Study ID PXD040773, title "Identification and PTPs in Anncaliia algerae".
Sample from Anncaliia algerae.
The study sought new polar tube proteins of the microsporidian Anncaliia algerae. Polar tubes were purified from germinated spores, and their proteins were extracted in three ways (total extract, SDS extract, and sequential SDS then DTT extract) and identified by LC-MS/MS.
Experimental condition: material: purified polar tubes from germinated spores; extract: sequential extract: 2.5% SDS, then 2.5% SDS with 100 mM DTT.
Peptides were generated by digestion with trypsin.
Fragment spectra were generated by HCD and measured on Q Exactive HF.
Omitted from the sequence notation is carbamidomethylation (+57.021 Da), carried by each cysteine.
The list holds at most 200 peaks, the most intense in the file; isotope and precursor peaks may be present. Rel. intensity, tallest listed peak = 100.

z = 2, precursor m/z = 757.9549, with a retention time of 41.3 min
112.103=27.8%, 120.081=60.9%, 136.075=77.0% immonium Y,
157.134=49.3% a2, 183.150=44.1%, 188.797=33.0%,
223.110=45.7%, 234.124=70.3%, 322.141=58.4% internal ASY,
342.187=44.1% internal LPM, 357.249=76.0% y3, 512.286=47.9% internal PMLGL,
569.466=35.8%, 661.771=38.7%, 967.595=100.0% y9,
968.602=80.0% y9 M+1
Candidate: IASYLPMLGLVPIK
Match confidence: 0.60
Neutral mass: 1513.895 Da